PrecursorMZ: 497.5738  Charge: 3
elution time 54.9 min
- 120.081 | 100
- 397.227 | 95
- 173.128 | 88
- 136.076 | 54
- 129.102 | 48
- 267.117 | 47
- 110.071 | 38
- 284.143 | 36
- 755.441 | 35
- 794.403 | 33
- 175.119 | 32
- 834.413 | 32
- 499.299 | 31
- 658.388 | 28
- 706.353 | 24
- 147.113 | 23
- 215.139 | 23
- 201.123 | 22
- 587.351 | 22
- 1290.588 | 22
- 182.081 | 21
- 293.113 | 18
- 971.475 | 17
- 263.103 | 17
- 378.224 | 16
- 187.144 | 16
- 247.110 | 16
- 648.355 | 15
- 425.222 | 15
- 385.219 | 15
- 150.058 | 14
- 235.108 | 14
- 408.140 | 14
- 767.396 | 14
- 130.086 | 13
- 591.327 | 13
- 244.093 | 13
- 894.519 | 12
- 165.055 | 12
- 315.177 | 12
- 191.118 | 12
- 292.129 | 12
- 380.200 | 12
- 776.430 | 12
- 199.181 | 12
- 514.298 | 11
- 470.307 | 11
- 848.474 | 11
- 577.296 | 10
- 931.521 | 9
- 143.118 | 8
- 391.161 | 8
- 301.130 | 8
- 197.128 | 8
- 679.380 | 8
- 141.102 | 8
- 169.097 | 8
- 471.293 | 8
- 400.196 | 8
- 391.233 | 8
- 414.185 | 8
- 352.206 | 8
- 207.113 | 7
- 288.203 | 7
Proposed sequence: SIFGDHQDVMSVR
How sure: favoured, 80%
Other possibilities: n/a
Fragment ions: 120.081 is Imm-F, 173.128 is a2, 110.071 is Imm-H, 175.119 is y1, 834.413 is y7, 706.353 is y6, 201.123 is b2, 1290.588 is y11, 971.475 is y8, 591.327 is y5

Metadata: Proteins were digested with trypsin. Acquisition instrument: Orbitrap Exploris 480.